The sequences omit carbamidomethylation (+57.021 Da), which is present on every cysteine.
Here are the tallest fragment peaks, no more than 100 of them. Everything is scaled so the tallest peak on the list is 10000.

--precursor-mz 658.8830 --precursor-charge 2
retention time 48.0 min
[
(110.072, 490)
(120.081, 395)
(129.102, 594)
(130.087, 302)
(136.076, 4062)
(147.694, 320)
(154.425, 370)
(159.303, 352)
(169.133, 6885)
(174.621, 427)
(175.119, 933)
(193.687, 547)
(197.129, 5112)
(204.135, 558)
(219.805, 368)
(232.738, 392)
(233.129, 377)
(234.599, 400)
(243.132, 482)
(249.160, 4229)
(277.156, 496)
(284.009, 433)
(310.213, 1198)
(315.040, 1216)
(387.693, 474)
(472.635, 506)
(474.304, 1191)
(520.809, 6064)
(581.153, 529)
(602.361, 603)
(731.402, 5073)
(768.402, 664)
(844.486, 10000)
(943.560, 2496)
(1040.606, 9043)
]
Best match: LYPVLQ(deam)QSLVR
Posterior probability: 0.98
Other contenders: none in contention
PTMs: deamidation on Q6; Molecular formula: C61H101N15O17; Theoretical neutral mass: 1315.7500 Da; Precursor mass error: +1.1 ppm; Explained intensity: 86%; Backbone bonds with an ion: 7 of 10; Organism: Homo sapiens; Observed mass: 1315.751 Da; Order not fixed by the main ion series: L1-Y2, S8-V10
Fragment ions: 136.076 = imm Y | 169.133 = int. PV-CO | 175.119 = y1 | 197.129 = int. PV | 243.132 = int. LQ(deam) | 249.160 = a2 | 277.156 = b2 | 310.213 = int. PVL | 474.304 = y4 | 520.809 = y9^2 | 602.361 = y5 | 731.402 = y6 | 844.486 = y7 | 943.560 = y8 | 1040.606 = y9

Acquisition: Biological source: Homo sapiens. enzyme=trypsin. Peptide fragmentation: HCD.